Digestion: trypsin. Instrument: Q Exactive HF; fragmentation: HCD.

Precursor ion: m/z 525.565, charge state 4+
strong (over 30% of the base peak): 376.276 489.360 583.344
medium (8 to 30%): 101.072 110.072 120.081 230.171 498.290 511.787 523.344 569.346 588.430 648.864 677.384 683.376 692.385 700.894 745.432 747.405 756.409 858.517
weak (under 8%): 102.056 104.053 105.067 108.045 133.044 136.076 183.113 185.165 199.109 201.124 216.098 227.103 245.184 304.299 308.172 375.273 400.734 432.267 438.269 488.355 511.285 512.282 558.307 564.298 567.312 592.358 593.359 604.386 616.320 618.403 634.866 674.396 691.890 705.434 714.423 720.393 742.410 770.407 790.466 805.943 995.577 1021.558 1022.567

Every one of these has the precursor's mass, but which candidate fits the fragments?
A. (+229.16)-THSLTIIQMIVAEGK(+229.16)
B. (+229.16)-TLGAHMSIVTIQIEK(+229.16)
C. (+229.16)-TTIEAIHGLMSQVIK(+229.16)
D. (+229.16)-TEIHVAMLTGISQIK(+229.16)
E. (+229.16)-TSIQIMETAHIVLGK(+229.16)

Chosen: C ((+229.16)-TTIEAIHGLMSQVIK(+229.16)). Matched b and y fragment ions: 1 for A, 3 for B, 15 for C, 4 for D and 1 for E.

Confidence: 0.99
Labelled peaks: 101.07 immonium Q, 102.06 immonium E, 104.05 immonium M, 110.07 immonium H, 216.10 int(SQ), 230.17 tag ion, 245.18 y2 2+, 308.17 int(IHG), 376.28 y1, 432.27 b2, 489.36 y2, 498.29 b7 2+, 583.34 b9 2+, 588.43 y3, 648.86 b10 2+, 674.40 b4, 683.38 b11-H2O 2+, 692.39 b11 2+, 745.43 b5, 747.41 b12-H2O 2+, 756.41 b12 2+, 805.94 b13 2+, 858.52 b6, 995.58 b7